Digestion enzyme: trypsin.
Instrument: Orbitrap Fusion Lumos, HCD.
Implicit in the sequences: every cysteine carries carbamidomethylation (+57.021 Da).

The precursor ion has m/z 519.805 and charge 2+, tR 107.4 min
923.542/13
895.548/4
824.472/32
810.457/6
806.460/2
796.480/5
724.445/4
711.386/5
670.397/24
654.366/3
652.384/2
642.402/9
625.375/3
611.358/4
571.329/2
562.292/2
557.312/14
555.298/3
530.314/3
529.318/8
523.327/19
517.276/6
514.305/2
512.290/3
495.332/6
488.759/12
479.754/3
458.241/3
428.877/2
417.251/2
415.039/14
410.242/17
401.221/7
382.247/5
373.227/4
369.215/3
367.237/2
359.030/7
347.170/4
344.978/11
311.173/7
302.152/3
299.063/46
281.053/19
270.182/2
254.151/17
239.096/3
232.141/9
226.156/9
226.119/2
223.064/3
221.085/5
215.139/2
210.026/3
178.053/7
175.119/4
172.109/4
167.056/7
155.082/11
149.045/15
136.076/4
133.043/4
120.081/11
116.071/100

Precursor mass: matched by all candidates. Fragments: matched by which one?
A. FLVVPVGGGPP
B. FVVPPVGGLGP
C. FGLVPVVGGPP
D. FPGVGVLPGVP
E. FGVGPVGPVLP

Selected: D, FPGVGVLPGVP.

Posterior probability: 99%
Ion assignments:
- 116.07: y1
- 120.08: imm. F
- 215.14: y2
- 254.15: y3-H2O
- 270.18: GVL internal
- 302.15: b3
- 311.17: PGVG internal
- 367.24: GVLP internal
- 369.22: y4
- 373.23: a4
- 401.22: b4
- 410.24: PGVGV internal
- 458.24: b5
- 523.33: PGVGVL internal
- 529.32: a6
- 557.31: b6
- 642.40: a7
- 652.38: b7-H2O
- 670.40: b7
- 796.48: a9
- 806.46: b9-H2O
- 824.47: b9
- 895.55: a10
- 923.54: b10